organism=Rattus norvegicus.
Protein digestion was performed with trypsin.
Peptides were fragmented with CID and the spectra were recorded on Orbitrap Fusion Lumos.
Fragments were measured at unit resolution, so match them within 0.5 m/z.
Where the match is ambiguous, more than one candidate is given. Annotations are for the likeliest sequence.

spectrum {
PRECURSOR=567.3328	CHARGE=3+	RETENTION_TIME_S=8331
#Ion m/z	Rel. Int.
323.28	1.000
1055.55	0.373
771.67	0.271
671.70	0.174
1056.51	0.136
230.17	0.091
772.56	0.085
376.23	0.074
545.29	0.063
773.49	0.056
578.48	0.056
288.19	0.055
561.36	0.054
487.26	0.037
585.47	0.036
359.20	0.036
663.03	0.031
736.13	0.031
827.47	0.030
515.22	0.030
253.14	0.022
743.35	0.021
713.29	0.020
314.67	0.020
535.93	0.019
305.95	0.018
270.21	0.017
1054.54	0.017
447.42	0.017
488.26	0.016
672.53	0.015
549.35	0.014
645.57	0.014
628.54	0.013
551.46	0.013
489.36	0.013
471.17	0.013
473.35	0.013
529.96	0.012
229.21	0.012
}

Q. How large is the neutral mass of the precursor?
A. It is 1698.977 Da, since (m/z − 1.00728) × 3 gives that value.

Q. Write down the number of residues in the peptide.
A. 10 residues.

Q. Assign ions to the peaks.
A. 323.28 is y3++; 376.23 is y1; 545.29 is b2; 561.36 is prec-H2O+++; 578.48 is y8++; 671.70 is y9++; 713.29 is b4; 743.35 is y4-NH3; 827.47 is b5; 1055.55 is b7; 1056.51 is b7 isotope

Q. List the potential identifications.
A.
1. [TMT6plex]-EWPANLDLRK[TMT6plex] [99%]

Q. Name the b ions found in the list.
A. b2, b4, b5 and b7.

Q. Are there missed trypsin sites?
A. The chain stayed uncut after R9, which makes 1.